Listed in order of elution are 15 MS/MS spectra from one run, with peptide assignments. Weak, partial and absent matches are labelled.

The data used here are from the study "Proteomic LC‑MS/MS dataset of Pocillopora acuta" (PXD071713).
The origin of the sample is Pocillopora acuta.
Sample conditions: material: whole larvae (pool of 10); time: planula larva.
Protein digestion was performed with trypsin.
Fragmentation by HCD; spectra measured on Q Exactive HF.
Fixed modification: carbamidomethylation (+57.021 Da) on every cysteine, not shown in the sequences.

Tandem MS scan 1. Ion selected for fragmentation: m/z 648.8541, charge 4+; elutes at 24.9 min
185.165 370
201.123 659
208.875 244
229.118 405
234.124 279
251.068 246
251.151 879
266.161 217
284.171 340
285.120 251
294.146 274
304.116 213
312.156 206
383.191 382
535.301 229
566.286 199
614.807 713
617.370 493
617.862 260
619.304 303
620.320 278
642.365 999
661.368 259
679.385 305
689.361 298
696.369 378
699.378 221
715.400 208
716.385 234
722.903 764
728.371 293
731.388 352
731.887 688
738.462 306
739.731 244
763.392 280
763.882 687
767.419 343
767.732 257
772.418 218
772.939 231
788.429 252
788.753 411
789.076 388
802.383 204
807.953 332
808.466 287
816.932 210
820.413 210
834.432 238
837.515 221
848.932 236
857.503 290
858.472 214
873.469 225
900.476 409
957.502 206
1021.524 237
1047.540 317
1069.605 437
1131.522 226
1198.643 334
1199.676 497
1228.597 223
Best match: IHTVVELDENNKPHQVVILEHK as its M+1 isotope
How sure: 90%
Modified residues: none
Formula: C115H187N33O35
Stretches of unproven order: I1-H2, T3-V5, D8-K12, P13-Q15, V17-I18, L19-E20, H21-K22
Fragment assignments: b2 (251.151) | y10 (1199.676) | y15++ (900.476) | y2 (284.171) | y6 (738.462) | b6 (679.385) | b18+++ (689.361) | b6-H2O (661.368) | y14-NH3++ (834.432) | y17++ (1021.524) | y7 (837.515) | y2-H2O (266.161)

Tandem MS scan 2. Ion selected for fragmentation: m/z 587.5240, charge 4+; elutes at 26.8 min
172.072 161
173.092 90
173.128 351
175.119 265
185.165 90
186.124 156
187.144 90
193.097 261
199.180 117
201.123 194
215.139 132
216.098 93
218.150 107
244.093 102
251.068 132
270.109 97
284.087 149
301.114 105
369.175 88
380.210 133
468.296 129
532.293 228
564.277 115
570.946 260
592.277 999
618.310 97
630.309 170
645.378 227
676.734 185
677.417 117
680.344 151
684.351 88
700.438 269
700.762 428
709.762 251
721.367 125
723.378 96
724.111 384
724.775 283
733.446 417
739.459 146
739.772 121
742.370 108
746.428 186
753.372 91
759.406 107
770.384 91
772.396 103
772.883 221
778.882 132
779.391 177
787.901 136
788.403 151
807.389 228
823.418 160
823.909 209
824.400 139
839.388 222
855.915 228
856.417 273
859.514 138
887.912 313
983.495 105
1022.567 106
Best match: GNEASLPGDM[Oxidation]VTHFDADEIRR as its M+1 isotope
How sure: 85%
Other candidates: something unlisted (15%)
Modified residues: oxidation on M10
Formula: C97H152N30O36S
Protein: EF-hand domain-containing protein (PMEA_00013265, A0AAU9WWT0)
Stretches of unproven order: G1-N2, A4-L6, G8-V11, T12-D15, A16-R20
Fragment assignments: y15+++ (592.277) | y15++ (887.912) | y15-CH4SO++ isotope (856.417) | y1 (175.119) | y14-CH4SO++ (807.389) | y15-CH4SO++ (855.915) | y14++ (839.388) | y10++ (630.309) | b2 (172.072) | b3-NH3 (284.087) | y6++ (380.210) | y6 (759.406) | b3 (301.114) | internal PGD (270.109)

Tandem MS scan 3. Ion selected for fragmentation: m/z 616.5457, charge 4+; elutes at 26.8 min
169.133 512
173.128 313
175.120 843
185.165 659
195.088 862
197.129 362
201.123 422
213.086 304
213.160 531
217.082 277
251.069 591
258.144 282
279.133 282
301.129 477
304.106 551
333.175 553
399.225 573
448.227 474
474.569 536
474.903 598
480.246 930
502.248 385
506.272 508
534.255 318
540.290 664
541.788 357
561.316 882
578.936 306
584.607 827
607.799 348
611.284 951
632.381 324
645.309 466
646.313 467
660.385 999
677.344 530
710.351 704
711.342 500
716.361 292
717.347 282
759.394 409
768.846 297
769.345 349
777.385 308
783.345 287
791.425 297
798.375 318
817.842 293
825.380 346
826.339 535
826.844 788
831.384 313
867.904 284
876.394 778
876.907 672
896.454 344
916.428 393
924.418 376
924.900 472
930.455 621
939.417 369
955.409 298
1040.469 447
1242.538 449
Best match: HGPVGLVHVDAHSDTNDVMFGEK as its M+2 isotope
How sure: 99%
Modified residues: none
Formula: C106H161N31O35S
Protein: Agmatinase (PMEA_00026716, A0AAU9XQ28)
Stretches of unproven order: H1-G2, P3-G5, S13-D14, G21-K23
Fragment assignments: b7 (660.385) | y5 (611.284) | y4 (480.246) | b6 (561.316) | b2 (195.088) | b17+++ (584.607) | b17++ (876.394) | y6 (710.351) | internal LV-CO (185.165) | b14+++ isotope (474.903) | b8++ (399.225) | y3 (333.175) | b14+++ (474.569) | internal LV (213.160) | internal PV-CO (169.133) | b10++ (506.272) | b14++ (711.342) | b5 (448.227) | y11 (1242.538) | y9 (1040.469) | y8 (939.417) | internal PV (197.129) | b11++ (541.788) | y7 (825.380) | y14++ (783.345) | b17-NH3++ (867.904) | y2-H2O (258.144) | internal DT (217.082)

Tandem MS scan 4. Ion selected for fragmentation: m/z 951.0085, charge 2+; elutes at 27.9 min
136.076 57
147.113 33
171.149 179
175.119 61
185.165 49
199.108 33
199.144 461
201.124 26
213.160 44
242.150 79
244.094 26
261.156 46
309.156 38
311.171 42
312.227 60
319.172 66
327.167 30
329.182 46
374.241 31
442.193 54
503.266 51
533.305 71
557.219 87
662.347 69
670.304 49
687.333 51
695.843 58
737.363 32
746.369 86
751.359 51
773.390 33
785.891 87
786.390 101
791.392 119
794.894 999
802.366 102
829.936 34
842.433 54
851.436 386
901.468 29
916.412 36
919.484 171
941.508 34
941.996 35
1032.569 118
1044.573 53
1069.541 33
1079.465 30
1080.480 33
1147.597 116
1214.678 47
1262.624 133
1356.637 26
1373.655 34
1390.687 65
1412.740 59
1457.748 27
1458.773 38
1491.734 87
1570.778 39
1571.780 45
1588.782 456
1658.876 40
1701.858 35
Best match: VVLPTQDDIKEETIGSR as its M+1 isotope
How sure: 99%
Modified residues: none
Formula: C81H138N22O30
Stretches of unproven order: T13-I14, G15-S16
Fragment assignments: y14++ (794.894) | b2 (199.144) | y14 (1588.782) | y15++ (851.436) | a2 (171.149) | y8 (919.484) | y11 (1262.624) | y7 (791.392) | y9 (1032.569) | y10 (1147.597) | y14-H2O++ isotope (786.390) | y13 (1491.734) | internal PTQDD (557.219) | y14-H2O++ (785.891) | y13++ (746.369) | y5 (533.305) | y6 (662.347) | y3 (319.172) | y12 (1390.687) | y1 (175.119) | b3 (312.227) | y12++ (695.843) | y15-H2O++ (842.433) | internal PTQD (442.193) | y12-NH3++ (687.333) | internal PTQDDI (670.304) | internal VL-CO (185.165) | y14-H2O isotope (1571.780) | internal VL (213.160) | y14-H2O (1570.778) | internal PTQ-H2O (309.156) | y15 (1701.858) | precursor-NH3++ (941.996) | precursor-H2O++ (941.508) | y12-NH3 (1373.655) | internal PT (199.108) | y13-H2O++ (737.363) | internal PTQ (327.167) | y8-H2O (901.468) | internal QD (244.094)

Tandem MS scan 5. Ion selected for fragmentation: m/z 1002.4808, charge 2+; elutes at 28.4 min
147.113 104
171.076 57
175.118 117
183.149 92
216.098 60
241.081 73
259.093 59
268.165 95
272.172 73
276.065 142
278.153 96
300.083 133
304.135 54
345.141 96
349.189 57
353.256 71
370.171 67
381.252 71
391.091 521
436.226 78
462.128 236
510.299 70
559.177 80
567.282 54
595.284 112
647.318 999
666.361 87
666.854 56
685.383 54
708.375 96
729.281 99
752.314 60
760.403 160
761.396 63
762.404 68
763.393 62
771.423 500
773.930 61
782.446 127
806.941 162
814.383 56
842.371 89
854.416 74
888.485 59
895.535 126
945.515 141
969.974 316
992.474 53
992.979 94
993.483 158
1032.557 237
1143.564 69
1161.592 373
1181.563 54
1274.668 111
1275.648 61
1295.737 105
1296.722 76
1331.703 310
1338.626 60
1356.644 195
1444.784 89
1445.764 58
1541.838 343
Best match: DCDAPLGIESGKIPNSAMK as its M+1 isotope
How sure: 99%
Modified residues: only the fixed ones
Formula: C83H139N23O30S2
Protein: F5/8 type C domain-containing protein (PMEA_00001637, A0AAU9WC68)
Stretches of unproven order: D1-C2, P14-N15
Fragment assignments: y6 (647.318) | b3 (391.091) | y15++ (771.423) | y11 (1161.592) | y15 (1541.838) | y13 (1331.703) | y10 (1032.557) | b4 (462.128) | b13 (1356.644) | y16++ (806.941) | y7 (760.403) | precursor-H2O++ isotope (993.483) | b2 (276.065) | y9 (945.515) | y12 (1274.668) | y1 (147.113) | b7 (729.281) | y2 (278.153) | internal PLG (268.165) | precursor-H2O++ (992.979) | b8 (842.371) | y14 (1444.784) | y13++ (666.361) | b5 (559.177) | y4 (436.226) | internal PLGI (381.252) | internal PNSA (370.171) | b13-H2O (1338.626) | y8 (888.485) | y3 (349.189)

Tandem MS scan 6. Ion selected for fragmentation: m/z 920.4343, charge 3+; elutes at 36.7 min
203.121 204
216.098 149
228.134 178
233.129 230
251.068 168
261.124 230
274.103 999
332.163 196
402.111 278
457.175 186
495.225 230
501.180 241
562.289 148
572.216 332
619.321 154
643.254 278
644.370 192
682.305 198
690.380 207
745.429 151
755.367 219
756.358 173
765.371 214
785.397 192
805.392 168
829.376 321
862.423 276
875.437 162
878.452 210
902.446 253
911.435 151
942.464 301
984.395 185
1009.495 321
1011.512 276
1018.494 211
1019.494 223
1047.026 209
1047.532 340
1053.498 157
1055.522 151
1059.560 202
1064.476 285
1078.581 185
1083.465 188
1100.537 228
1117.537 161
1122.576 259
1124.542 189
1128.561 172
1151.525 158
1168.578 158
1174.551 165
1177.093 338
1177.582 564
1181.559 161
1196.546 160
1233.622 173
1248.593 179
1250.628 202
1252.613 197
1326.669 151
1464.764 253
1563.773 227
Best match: TGDMPYAGTDANVTLQLFGDKGQTEK as its M+2 isotope
How sure: 80%
Other candidates: TGDMPYAGTDAN[Deamidated]VTLQLFGDKGQTEK as its M+1 isotope (20%)
Either deamidation, or the instrument picked a heavier isotope.
Fragment assignments, taking the likeliest candidate: b3 (274.103) | y20++ isotope (1047.532) | y22++ (1177.093) | y9 (1009.495) | y8 (862.423) | y19++ (1011.512) | y10 (1122.576) | y13 (1464.764) | y20++ (1047.026) | y6 (690.380) | y11 (1250.628) | internal PYA (332.163) | y11-NH3 (1233.622) | y21++ (1128.561) | y7 (805.392) | y22-NH3++ (1168.578) | y5 (562.289)

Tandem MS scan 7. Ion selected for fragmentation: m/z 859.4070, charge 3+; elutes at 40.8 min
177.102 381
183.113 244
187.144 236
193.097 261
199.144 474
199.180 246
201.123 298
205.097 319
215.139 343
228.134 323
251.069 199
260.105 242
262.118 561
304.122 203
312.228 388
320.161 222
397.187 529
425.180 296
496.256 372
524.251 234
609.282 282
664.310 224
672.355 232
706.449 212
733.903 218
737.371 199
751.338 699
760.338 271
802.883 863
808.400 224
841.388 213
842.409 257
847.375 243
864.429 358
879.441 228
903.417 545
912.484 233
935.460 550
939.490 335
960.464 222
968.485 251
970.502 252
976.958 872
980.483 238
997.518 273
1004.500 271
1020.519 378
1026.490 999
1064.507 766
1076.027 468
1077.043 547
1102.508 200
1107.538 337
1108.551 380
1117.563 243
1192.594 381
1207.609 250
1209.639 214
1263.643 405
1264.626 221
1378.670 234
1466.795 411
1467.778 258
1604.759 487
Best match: GFGYVVFSNPEDAKEAISTMAGER as its M+1 isotope
How sure: 99%
Modified residues: none
Formula: C113H171N29O38S
Stretches of unproven order: G1-F2, S8-N9, P10-E11, T19-R24
Fragment assignments: y19++ (1026.490) | y18++ (976.958) | y15++ (802.883) | y10 (1064.507) | y7 (751.338) | b3 (262.118) | y9 (935.460) | y17++ (903.417) | a4 (397.187) | y15 (1604.759) | internal VV (199.144) | y20++ (1076.027) | y12 (1263.643) | a2 (177.102) | y11 (1192.594) | a5 (496.256) | y8 (864.429) | b2 (205.097) | internal IS (201.123) | b4 (425.180) | internal IS-H2O (183.113) | internal MAG (260.105) | y13 (1378.670) | b5 (524.251) | y6 (664.310) | internal GYV (320.161)

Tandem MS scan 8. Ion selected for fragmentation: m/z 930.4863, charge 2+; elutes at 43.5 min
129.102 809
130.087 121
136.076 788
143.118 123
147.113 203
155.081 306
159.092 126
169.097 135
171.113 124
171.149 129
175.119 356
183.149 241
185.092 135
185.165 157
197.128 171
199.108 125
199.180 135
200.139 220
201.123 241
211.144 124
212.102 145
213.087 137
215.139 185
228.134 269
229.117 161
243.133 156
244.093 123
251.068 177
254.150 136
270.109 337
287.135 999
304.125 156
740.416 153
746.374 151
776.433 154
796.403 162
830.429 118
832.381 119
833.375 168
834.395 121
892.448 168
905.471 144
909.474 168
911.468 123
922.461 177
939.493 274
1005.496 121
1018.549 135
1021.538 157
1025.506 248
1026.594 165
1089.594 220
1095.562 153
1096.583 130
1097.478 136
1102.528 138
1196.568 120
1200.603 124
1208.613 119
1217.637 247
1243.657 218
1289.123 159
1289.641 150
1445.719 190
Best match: NIAEDVQALESLSQVSR as its M+1 isotope
How sure: 85%
Other candidates: something unlisted (15%)
Modified residues: none
Formula: C77H131N23O30
Stretches of unproven order: N1-I2, A3-V6, S11-S16
Fragment assignments: y1 (175.119) | b2 (228.134) | y11 (1217.637) | a2 (200.139) | y10 (1089.594) | y7 (776.433) | y8 (905.471) | y9 (1018.549) | y11-NH3 (1200.603)

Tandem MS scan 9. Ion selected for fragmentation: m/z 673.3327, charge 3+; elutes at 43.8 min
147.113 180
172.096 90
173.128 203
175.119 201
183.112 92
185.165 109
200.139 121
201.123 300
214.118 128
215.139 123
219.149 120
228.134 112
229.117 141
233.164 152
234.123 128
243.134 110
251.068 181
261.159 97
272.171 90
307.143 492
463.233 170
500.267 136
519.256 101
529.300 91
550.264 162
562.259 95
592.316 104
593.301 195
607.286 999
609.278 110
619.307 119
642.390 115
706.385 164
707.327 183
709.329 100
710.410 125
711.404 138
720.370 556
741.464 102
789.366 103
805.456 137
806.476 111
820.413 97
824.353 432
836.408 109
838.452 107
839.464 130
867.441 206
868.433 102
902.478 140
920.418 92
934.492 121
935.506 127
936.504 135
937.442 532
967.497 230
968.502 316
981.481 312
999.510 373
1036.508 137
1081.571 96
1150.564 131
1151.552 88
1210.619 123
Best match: GNFKDFDIVNFLGSGVCK as its M+1 isotope
How sure: 99%
Modified residues: only the fixed ones
Formula: C91H137N23O27S
Stretches of unproven order: G1-D5, G15-V16
Fragment assignments: y6 (607.286) | y7 (720.370) | b8 (937.442) | y2 (307.143) | b7 (824.353) | y9 (981.481) | internal DI-CO (201.123) | y8 (867.441) | y1 (147.113) | y4 (463.233) | y5 (550.264) | internal FL-CO (233.164) | internal DI (229.117) | b9 (1036.508) | internal VN (214.118) | b6 (709.329) | internal FL (261.159) | b5 (562.259) | b8-NH3 (920.418)

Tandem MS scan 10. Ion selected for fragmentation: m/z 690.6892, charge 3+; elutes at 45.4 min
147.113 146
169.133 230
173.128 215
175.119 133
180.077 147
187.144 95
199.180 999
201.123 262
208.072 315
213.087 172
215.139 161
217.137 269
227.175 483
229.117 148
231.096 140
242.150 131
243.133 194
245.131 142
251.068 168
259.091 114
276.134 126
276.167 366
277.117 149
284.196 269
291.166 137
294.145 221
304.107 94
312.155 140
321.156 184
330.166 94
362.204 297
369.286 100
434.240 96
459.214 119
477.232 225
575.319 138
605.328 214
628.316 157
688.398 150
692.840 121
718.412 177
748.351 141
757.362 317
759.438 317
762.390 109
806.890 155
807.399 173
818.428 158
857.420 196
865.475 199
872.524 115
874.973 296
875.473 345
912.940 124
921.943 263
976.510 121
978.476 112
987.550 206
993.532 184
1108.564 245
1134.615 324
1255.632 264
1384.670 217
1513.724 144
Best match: ILETVEEFDQFLKDAGSK as its M+1 isotope
How sure: 99%
Modified residues: none
Formula: C93H145N21O32
Protein: Thioredoxin domain-containing protein (pdam_00006148, A0A3M6TDS3)
Stretches of unproven order: G16-S17
Fragment assignments: a2 (199.180) | b2 (227.175) | y13++ (757.362) | y4 (362.204) | y11 (1255.632) | y16++ (921.943) | internal TV (201.123) | y10 (1108.564) | y5 (477.232) | y12 (1384.670) | internal TV-CO (173.128) | y6 (605.328) | y8 (865.475) | y15++ (857.420) | internal LE (243.133) | y9 (993.532) | y7 (718.412) | y14++ isotope (807.399) | internal ET-H2O (213.087) | internal LE-CO (215.139) | y11++ (628.316) | y14++ (806.890) | internal EF (277.117) | internal VE (229.117) | y1 (147.113) | y13 (1513.724) | y13-H2O++ (748.351) | internal ETV-H2O (312.155) | internal ET (231.096) | y3 (291.166) | internal QF (276.134) | y16-H2O++ (912.940) | y12++ (692.840) | y9-NH3 (976.510) | y5-H2O (459.214) | internal EE (259.091) | y17++ (978.476) | internal ETV (330.166)

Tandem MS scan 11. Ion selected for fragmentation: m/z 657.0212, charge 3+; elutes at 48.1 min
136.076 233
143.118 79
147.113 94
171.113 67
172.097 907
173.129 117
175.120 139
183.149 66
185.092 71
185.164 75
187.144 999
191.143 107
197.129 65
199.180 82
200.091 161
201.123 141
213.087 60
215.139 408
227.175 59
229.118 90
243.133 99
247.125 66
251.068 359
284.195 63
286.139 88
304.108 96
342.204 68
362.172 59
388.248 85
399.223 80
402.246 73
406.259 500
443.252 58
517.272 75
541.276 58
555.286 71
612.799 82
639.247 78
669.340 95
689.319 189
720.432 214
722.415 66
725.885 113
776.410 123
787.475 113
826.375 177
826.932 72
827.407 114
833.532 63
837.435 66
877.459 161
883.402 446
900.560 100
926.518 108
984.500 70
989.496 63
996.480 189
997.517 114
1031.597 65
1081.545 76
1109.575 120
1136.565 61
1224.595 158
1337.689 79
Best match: TLTTTLLDLLGHGDDNIR as its M+1 isotope
How sure: 99%
Modified residues: none
Formula: C84H142N24O30
Protein: TOG domain-containing protein (PMEA_00025148, A0AAU9XMV5)
Stretches of unproven order: T1-L2, G13-D14, N16-I17
Fragment assignments: a2 (187.144) | y8 (883.402) | b2 (215.139) | y9 (996.480) | y6 (689.319) | y7 (826.375) | y16++ (877.459) | y11 (1224.595) | internal LD-CO (201.123) | y1 (175.120) | y14++ (776.410) | y10 (1109.575) | y13++ (725.885) | y12++ (669.340) | internal LD (229.118) | internal LL-CO (199.180) | y11++ (612.799) | b4-H2O (399.223) | y12 (1337.689) | internal LG-CO (143.118) | y4 (517.272) | y3 (402.246) | y15++ (826.932) | y10++ (555.286) | internal LLD (342.204) | internal LG (171.113) | b2-H2O (197.129) | internal LLG (284.195) | internal LL (227.175) | internal TLLD (443.252)

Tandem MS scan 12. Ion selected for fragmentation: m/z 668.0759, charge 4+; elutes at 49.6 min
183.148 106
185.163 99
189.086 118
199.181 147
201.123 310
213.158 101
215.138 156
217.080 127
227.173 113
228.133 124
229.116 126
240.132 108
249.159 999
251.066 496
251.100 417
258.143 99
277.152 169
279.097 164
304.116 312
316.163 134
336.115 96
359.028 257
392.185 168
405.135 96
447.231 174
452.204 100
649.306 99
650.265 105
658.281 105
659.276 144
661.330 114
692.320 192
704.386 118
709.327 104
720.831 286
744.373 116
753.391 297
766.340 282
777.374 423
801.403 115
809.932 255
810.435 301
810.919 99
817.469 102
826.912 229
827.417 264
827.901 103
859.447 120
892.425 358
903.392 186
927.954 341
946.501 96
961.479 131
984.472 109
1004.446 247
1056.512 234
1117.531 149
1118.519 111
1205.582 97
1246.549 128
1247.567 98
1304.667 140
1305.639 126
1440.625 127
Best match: YIDYGSLAMVIGHEITHGFDSQGR as its M+3 isotope
How sure: 99%
Modified residues: none
Formula: C118H176N32O37S
Stretches of unproven order: Y1-I2, G5-S6, H13-E14, F19-D20, S21-R24
Fragment assignments: a2 (249.159) | y14++ (777.374) | y16++ (892.425) | y17++ (927.954) | y13++ (720.831) | y7 (766.340) | y15++ isotope (827.417) | y9 (1004.446) | y20++ (1056.512) | y15++ (826.912) | y12++ (692.320) | y8 (903.392) | y4 (447.231) | b2 (277.152) | b3 (392.185) | y10 (1117.531) | y13 (1440.625) | y18++ (984.472) | internal GSL-H2O (240.132) | y6 (709.327) | y8++ (452.204) | internal GSL (258.143) | internal DYG (336.115)

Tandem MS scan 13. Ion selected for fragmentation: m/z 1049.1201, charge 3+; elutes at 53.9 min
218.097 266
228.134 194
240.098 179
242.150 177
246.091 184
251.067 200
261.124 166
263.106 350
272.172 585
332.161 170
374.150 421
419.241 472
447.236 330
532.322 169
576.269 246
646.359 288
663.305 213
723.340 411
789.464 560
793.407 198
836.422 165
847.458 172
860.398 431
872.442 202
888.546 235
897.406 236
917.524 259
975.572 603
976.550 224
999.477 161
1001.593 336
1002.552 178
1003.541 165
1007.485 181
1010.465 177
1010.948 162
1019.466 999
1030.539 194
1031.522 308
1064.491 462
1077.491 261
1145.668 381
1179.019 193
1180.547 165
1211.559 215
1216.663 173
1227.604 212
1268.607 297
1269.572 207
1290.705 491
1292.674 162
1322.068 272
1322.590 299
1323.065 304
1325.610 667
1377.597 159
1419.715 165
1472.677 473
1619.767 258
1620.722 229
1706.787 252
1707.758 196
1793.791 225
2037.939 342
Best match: NMQQGGGDGFDPFSSFFGGFGFHFEGSQR as its M+1 isotope
How sure: 98%
Modified residues: none
Formula: C142H186N38O43S
Stretches of unproven order: N1-M2, G5-D8, G9-D11, P12-F13, G26-R29
Fragment assignments: y18++ (1019.466) | y12 (1325.610) | y13 (1472.677) | y9 (1064.491) | y7 (860.398) | b3 (374.150) | y6 (723.340) | y18 (2037.939) | y4 (447.236) | y25++ (1322.068) | a2 (218.097) | y14 (1619.767) | y15 (1706.787) | y5 (576.269) | y16++ (897.406) | y16 (1793.791) | y10 (1211.559) | y12++ (663.305) | y21++ (1179.019) | b2 (246.091) | y8 (1007.485) | y18-H2O++ (1010.465) | internal PFS (332.161) | y18-NH3++ (1010.948) | y26-NH3++ (1377.597)

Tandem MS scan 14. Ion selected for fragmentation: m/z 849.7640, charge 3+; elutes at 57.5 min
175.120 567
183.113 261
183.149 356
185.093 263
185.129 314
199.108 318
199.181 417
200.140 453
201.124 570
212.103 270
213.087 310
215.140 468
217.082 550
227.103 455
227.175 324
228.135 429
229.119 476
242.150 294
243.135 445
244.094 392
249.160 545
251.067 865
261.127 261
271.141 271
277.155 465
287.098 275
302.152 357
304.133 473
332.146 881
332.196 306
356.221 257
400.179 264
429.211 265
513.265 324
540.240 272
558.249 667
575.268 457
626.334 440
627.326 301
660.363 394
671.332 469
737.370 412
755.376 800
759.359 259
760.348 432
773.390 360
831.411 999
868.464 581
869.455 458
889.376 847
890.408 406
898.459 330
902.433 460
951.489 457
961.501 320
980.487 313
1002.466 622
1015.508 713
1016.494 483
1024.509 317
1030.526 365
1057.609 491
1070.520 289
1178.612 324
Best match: LYVGNIPFGITEN[Deamidated]LM[Oxidation]IEFFNAK
How sure: 65%
Other candidates: LYVGNIPFGITENLM[Oxidation]IEFFNAK as its M+1 isotope (10%); LYVGN[Deamidated]IPFGITENLM[Oxidation]IEFFNAK (10%)
Either deamidation, or the instrument picked a heavier isotope.
Fragment assignments, taking the likeliest candidate: y6 (755.376) | y8 (1015.508) | y7 (868.464) | y2-NH3 (201.124) | a2 (249.160) | b2 (277.155) | y2-H2O (200.140) | y5 (626.334) | y6-H2O (737.370) | b6 (660.363) | b9 (961.501) | y3 (332.196)

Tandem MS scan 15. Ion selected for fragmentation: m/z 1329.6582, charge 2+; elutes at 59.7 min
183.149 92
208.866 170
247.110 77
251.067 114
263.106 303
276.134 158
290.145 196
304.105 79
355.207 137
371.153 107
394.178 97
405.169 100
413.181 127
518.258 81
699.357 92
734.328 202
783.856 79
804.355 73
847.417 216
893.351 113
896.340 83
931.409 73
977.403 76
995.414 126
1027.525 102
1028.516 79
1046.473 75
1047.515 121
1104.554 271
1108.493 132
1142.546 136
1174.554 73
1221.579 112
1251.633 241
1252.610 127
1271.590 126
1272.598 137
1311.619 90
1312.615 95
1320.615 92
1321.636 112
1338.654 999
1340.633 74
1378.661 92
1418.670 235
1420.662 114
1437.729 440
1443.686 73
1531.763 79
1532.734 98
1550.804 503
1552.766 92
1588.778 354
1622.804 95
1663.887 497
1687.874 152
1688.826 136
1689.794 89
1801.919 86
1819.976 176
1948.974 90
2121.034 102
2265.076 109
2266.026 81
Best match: FVMGSGEEGVILVSFGSILSEIDDR as its M+2 isotope
How sure: 99%
Modified residues: none
Formula: C117H186N28O40S
Protein: UDP-glycosyltransferases domain-containing protein (PMEA_00010475, A0AAU9VQ92)
Stretches of unproven order: F1-E8, G9-V10, S17-I18, S20-E21, D24-R25
Fragment assignments: y12 (1338.654) | y14 (1550.804) | y15 (1663.887) | y13 (1437.729) | y10 (1104.554) | y11 (1251.633) | y7 (847.417) | y6 (734.328) | y2 (290.145) | y17 (1819.976) | y9 (1047.515) | y12-NH3 (1321.636) | b21-H2O (2121.034) | y3 (405.169) | b15 (1552.766) | y4 (518.258)